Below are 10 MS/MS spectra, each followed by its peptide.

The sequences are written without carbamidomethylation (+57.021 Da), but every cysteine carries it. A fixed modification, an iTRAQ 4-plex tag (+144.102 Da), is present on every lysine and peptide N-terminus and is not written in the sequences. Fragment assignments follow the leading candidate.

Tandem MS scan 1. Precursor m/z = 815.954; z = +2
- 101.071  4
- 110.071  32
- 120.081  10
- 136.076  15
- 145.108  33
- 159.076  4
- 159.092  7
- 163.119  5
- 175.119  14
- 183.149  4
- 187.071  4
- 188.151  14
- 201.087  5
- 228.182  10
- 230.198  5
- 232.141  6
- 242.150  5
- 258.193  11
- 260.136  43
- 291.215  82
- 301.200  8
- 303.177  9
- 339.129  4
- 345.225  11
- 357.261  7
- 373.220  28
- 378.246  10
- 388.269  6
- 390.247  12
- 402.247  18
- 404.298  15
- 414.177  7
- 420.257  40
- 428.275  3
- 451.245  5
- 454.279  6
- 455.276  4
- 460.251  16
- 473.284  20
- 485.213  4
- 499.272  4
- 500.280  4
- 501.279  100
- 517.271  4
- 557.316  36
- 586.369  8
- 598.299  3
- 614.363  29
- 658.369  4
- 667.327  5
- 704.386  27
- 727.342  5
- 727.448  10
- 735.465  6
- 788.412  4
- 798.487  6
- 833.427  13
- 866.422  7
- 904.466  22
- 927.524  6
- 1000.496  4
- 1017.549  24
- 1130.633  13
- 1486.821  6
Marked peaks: y1 +K 291.215, y2 +E 420.257, y3 +H 557.316, y4 +F 704.386, y5 +E 833.427, y6 +A 904.466, y7 +L 1017.549, y8 +I 1130.633, b1 +D 260.136, b2 +L 373.220, b3 +Q 501.279, b4 +I 614.363, b5 +L 727.448, b6 +A 798.487, b7 +E 927.524, y2-H2O 402.247, a1 232.141, a2 345.225, a3 473.284, a4 586.369, int AE 201.087, int LQ 242.150, int EFH 414.177, int AEFH 485.213, Imm-Q 101.071, Imm-H 110.071, Imm-F 120.081, whole tag 145.108
Best hit: DLQILAEFHEK (99%)

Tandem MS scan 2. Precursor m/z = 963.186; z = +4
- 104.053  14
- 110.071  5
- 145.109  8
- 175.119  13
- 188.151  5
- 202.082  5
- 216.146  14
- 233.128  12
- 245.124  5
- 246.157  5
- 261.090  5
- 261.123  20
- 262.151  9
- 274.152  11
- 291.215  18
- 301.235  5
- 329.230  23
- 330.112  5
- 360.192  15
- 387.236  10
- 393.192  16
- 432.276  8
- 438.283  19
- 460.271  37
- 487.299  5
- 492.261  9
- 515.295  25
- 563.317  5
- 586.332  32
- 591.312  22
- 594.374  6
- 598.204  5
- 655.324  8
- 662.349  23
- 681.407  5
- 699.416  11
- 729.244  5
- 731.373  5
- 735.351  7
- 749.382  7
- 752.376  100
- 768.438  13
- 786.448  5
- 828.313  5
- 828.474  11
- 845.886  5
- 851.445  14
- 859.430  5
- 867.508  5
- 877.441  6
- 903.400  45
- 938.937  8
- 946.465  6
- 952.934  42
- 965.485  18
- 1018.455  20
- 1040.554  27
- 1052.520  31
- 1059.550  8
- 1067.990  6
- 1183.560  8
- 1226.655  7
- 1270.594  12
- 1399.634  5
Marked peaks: y1 +R 175.119, y2 +S 262.151, y3 +M 393.192, y4 +V 492.261, y5 +Y 655.324, y6 +P 752.376, y7 +V 851.445, y8 +N 965.485, y9 +S 1052.520, y10 +M 1183.560, y11 +S 1270.594, y12 +E 1399.634, b1 +A 216.146, b2 +I 329.230, b3 +M 460.271, b4 +M 591.312, b5 +A 662.349, b6 +S 749.382, b7 +Q 877.441, b14++ 845.886, b15++ +D 903.400, b16++ +V 952.934, b17++ +M 1018.455, b18++ +V 1067.990, y2-NH3 245.124, y6-NH3 735.351, b6-H2O 731.373, b7-H2O 859.430, b8-H2O 946.465, b9-H2O 1059.550, a1 188.151, a2 301.235, a3 432.276, a4 563.317, int SN 202.082, int PY-CO 233.128, int ME 261.090, int PY 261.123, int VPY 360.192, Imm-M 104.053, Imm-H 110.071, whole tag 145.109
Best hit: AIMMASQSLMCGHQDVMVAGGMESMSNVPYVMSR (99%)

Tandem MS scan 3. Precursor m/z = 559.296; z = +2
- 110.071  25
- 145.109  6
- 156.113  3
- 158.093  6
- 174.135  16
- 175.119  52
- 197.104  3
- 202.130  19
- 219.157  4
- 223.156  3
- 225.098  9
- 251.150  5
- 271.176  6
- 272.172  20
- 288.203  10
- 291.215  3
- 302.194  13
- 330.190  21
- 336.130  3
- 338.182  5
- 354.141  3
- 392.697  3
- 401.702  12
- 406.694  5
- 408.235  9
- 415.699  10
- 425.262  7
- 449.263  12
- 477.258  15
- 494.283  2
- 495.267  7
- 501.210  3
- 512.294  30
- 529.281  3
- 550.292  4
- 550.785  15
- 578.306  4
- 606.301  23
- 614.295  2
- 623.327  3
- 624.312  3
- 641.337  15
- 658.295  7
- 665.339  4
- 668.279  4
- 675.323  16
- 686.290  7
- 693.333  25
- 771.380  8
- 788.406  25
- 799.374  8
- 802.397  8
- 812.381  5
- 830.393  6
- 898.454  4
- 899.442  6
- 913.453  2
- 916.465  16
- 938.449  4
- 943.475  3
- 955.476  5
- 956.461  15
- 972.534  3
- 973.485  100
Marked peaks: y1 +R 175.119, y2 +L 288.203, y3 +H 425.262, y4 +S 512.294, y5 +E 641.337, y6 +F 788.406, y7 +Q 916.465, b1 +G 202.130, b2 +Q 330.190, b3 +F 477.258, b4 +E 606.301, b5 +S 693.333, b6 +H 830.393, b6++ 415.699, b7 +L 943.475, y1-NH3 158.093, y2-NH3 271.176, y3-NH3 408.235, y4-H2O 494.283, y4-NH3 495.267, y5-H2O 623.327, y5-NH3 624.312, y6-NH3 771.380, y7-H2O 898.454, y7-NH3 899.442, b5-H2O 675.323, b6-H2O 812.381, b6-H2O++ 406.694, a1 174.135, a2 302.194, a3 449.263, a4 578.306, a5 665.339, a6 802.397, parent-H2O++ 550.292, parent-NH3++ 550.785, int SH-CO 197.104, int HL-CO 223.156, int SH 225.098, int HL 251.150, int ESH-H2O 336.130, int SHL 338.182, int ESH 354.141, int FESH 501.210, Imm-H 110.071, whole tag 145.109
Best hit: GQFESHLR (99%)

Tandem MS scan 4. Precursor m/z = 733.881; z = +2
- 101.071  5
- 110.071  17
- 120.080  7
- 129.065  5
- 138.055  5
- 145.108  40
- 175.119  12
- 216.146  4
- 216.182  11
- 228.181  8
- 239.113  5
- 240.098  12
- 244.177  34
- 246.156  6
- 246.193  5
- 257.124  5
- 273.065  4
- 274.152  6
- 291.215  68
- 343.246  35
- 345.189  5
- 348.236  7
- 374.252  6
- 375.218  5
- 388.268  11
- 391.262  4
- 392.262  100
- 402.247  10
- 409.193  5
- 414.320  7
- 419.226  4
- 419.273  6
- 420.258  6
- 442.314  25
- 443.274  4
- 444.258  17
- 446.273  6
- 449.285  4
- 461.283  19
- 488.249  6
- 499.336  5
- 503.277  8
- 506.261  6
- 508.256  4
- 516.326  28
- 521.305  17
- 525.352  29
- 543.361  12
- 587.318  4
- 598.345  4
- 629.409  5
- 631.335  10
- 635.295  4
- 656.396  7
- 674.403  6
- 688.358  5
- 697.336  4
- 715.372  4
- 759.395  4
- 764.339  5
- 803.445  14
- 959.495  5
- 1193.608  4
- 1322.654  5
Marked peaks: y1 +R 175.119, y5 688.358, y10 1193.608, b1 +E 274.152, b2 +A 345.189, b3 +Y 508.256, y3-NH3 409.193, a1 246.156, Imm-H 110.071, whole tag 145.108
Best hit: EAYTAVVYHNR (90%)

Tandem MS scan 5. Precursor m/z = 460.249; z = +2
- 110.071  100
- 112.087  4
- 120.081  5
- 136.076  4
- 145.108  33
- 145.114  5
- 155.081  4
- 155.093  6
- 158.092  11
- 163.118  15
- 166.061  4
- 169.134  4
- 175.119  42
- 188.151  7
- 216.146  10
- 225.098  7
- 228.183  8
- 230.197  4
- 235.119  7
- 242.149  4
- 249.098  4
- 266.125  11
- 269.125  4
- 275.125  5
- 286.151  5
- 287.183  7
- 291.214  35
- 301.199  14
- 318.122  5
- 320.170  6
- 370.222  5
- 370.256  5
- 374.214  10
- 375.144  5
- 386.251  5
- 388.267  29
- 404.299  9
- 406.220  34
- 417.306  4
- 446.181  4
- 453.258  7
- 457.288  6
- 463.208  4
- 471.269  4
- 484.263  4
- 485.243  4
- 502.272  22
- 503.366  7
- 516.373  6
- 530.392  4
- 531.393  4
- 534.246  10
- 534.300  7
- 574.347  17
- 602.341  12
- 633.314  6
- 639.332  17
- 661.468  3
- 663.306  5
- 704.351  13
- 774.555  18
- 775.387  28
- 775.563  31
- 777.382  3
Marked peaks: y1 +R 175.119, y4 +AGC 463.208, y5 +A 534.246, y6 +V 633.314, y7 +A 704.351, b1 +A 216.146, b2 +A 287.183, b3 +V 386.251, b4 +A 457.288, y1-NH3 158.092, y2-NH3 318.122, y3-NH3 375.144, y4-NH3 446.181, a1 188.151, Imm-R-NH3 112.087, whole tag 145.108
Best hit: AAVAAGCR (99%)

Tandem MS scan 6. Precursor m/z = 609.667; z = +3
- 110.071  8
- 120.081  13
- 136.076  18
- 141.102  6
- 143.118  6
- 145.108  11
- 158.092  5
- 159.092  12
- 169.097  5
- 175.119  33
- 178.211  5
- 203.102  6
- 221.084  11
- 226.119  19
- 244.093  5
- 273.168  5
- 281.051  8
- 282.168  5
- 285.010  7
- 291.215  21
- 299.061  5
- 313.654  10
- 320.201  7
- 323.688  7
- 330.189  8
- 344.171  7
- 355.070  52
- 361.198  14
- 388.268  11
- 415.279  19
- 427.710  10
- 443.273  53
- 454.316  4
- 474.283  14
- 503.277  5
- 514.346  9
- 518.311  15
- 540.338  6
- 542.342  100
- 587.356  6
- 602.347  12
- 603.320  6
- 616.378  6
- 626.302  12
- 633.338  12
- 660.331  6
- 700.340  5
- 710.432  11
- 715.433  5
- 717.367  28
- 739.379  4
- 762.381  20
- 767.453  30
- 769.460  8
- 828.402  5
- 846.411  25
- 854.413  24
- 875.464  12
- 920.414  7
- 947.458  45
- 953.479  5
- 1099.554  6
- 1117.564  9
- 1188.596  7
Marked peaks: y1 +R 175.119, y2 +W 361.198, y3 +L 474.283, y4 +E 603.320, y5 +N 717.367, y6 +E 846.411, y7 +T 947.458, y9 +GL 1117.564, y10 +A 1188.596, b1 +Q 273.168, b2 +G 330.189, b3 +I 443.273, b4 +V 542.342, b6 +PA 710.432, b7 +G 767.453, y1-NH3 158.092, y2-NH3 344.171, y5-NH3 700.340, y6-H2O 828.402, y9-H2O 1099.554, a3 415.279, a4 514.346, int PA-CO 141.102, int PA 169.097, int PAG 226.119, int EN 244.093, Imm-W 159.092, whole tag 145.108
Best hit: QGIVPAGLTENELWR (99%)

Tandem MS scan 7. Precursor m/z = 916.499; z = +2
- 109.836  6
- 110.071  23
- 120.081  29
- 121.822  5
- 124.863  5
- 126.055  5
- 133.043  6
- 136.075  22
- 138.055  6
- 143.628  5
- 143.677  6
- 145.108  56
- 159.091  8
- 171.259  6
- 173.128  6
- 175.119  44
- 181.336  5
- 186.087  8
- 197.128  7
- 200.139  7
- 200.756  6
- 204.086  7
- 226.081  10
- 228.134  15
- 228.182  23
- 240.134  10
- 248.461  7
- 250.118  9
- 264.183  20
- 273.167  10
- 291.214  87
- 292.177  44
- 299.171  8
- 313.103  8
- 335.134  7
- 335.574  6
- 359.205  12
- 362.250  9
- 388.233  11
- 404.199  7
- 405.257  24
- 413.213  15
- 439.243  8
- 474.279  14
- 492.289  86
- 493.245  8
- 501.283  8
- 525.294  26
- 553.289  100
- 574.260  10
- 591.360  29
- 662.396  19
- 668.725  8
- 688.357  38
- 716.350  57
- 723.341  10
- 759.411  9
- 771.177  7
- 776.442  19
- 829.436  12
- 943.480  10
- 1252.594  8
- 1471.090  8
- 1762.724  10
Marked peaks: y1 +K 291.214, y2 +N 405.257, y3 +S 492.289, y4 +V 591.360, y5 +A 662.396, y6 +N 776.442, b1 +F 292.177, b2 +F 439.243, b3 +N 553.289, b4 +Y 716.350, b5 +I 829.436, b6 +N 943.480, y2-NH3 388.233, y3-H2O 474.279, y6-NH3 759.411, a1 264.183, a3 525.294, a4 688.357, int NA 186.087, int IN-CO 200.139, int IN 228.134, int LNA 299.171, int NLNA 413.213, Imm-F 120.081, Imm-Y 136.075, whole tag 145.108
Best hit: FFNYINLNAVSNK (99%)

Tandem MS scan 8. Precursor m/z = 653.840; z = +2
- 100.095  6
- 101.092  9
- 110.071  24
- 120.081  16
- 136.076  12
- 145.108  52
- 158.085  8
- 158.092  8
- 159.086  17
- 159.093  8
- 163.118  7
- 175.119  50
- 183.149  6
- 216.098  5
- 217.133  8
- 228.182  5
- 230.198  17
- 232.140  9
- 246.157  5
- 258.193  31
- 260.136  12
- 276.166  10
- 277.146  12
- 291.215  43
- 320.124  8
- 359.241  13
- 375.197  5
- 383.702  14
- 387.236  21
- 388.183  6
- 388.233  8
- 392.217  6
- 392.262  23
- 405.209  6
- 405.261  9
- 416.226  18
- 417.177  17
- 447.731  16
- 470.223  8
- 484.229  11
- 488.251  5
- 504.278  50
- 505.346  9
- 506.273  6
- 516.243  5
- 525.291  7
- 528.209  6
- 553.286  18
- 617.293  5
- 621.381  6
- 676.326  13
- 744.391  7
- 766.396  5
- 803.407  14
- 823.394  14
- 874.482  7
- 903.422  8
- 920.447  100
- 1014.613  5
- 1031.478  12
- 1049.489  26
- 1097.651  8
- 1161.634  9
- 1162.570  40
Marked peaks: y1 +R 175.119, y3 +TE 405.209, y4 +V 504.278, y6 +GD 676.326, y7 +F 823.394, y8 +P 920.447, y9 +E 1049.489, b1 +L 258.193, b2 +E 387.236, b6 803.407, y1-NH3 158.092, y3-NH3 388.183, y8-NH3 903.422, y9-H2O 1031.478, y9-H2O++ 516.243, a1 230.198, a2 359.241, int FGD 320.124, int PFGD 417.177, int PFGDVT 617.293, Imm-F 120.081, whole tag 145.108
Best hit: LEPFGDVTER (99%)

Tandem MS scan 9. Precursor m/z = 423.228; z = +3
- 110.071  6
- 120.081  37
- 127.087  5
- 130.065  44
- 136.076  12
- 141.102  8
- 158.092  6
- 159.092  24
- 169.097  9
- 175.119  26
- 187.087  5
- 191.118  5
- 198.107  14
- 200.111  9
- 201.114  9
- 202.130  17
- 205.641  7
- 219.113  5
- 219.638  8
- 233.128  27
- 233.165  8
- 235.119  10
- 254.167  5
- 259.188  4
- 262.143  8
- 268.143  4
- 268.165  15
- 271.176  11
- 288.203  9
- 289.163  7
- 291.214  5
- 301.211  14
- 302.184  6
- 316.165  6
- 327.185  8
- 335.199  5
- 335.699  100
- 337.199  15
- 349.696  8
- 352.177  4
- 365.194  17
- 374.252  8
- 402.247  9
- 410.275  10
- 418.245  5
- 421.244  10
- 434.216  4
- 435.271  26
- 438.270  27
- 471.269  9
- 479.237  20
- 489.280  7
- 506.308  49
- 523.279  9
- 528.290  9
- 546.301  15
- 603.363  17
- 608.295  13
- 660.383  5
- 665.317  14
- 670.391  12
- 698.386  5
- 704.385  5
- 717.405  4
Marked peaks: y1 +R 175.119, y2 +L 288.203, y3 +F 435.271, y4 +A 506.308, y5 +P 603.363, y5++ 302.184, y6 +G 660.383, y7 +G 717.405, b1 +G 202.130, b2 +Y 365.194, b4 +WG 608.295, b5 +G 665.317, y1-NH3 158.092, y2-NH3 271.176, y3-NH3 418.245, y4-NH3 489.280, a2 337.199, a3 523.279, int PAF 316.165, Imm-F 120.081, Imm-Y 136.076, Imm-W 159.092
Best hit: GYWGGPAFLR (99%)

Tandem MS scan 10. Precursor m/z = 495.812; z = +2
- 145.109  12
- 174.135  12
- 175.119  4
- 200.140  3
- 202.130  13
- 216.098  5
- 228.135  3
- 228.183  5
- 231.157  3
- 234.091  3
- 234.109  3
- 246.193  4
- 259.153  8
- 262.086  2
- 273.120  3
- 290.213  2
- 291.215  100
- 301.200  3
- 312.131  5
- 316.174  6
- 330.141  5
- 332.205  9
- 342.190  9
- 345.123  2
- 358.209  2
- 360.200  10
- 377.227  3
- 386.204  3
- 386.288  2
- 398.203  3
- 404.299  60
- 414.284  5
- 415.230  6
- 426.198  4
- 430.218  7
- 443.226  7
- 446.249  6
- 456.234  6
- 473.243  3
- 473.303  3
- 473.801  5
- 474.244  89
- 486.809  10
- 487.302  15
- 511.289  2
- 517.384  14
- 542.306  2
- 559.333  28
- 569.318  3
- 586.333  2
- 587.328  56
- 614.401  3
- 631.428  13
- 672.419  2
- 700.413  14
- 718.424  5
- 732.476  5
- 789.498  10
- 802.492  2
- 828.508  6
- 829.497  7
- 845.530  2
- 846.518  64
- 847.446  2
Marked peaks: y1 +K 291.215, y2 +I 404.299, y3 +I 517.384, y4 +N 631.428, y5 +T 732.476, y6 +G 789.498, b1 +G 202.130, b2 +G 259.153, b3 +T 360.200, b4 +N 474.244, b5 +I 587.328, b6 +I 700.413, y2-H2O 386.288, y4-NH3 614.401, b3-H2O 342.190, b4-H2O 456.234, b5-H2O 569.318, a1 174.135, a2 231.157, a3 332.205, a4 446.249, a5 559.333, a6 672.419, parent-H2O++ 486.809, parent-NH3++ 487.302, int NI-CO 200.140, int TN 216.098, int NI 228.135, int GTN 273.120, int GTNI 386.204, whole tag 145.109
Best hit: GGTNIIK (99%)

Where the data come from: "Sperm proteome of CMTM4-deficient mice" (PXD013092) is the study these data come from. The sample originates from Mus musculus. Cleavage enzyme: trypsin. Tandem mass spectra were obtained on Q Exactive.